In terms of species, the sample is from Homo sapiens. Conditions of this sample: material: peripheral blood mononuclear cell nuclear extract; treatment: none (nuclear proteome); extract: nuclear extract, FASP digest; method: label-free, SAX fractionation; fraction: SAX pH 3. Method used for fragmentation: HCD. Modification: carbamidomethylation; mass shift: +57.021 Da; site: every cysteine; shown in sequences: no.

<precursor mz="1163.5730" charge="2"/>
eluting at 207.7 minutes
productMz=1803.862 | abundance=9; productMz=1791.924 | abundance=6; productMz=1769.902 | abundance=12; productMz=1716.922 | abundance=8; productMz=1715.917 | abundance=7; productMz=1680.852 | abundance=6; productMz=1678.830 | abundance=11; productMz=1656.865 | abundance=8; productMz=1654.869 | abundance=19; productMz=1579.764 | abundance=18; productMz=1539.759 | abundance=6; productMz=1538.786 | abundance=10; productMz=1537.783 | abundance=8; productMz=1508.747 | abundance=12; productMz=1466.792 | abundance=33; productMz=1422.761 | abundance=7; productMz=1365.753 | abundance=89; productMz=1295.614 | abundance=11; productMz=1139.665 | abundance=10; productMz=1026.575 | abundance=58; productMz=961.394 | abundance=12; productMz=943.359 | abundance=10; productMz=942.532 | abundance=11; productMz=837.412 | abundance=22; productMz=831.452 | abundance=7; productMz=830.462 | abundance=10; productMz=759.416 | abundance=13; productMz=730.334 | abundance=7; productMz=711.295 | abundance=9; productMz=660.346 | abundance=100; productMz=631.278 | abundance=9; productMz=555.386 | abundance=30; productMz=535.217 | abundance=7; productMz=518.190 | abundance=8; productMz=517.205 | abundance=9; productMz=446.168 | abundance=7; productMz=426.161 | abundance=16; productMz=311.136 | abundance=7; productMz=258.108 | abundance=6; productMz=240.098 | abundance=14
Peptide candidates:
1) EQADLN(deam)GMTPELPVAVPSGPFR (prob. 0.90)
PTMs: deamidation on N6
Precursor mass error: +0.2 ppm
Protein match: Rho GTPase-activating protein 45 (ARHGAP45, Q92619)
Position in protein: 671-692
Organism: Homo sapiens
Precursor neutral mass: 2325.131 Da
Marked peaks: y6 (660.35) | y7 (759.42) | y8 (830.46) | y10 (1026.58) | y11 (1139.67) | y13 (1365.75) | y14 (1466.79) | y16 (1654.87) | y17 (1769.90) | b2 (258.11) | b9 (961.39) | b2-H2O (240.10) | b3-H2O (311.14) | b4-H2O (426.16) | b7-H2O (711.30)
Another precursor seems to contribute: EGNYAIVANVESMDYDPLVVK, charge 2, m/z 1163.57; its peaks: b5 (535.22) | y5 (555.39) | y11 (1295.61) | y14 (1579.76) | y15 (1678.83) | y16 (1791.92)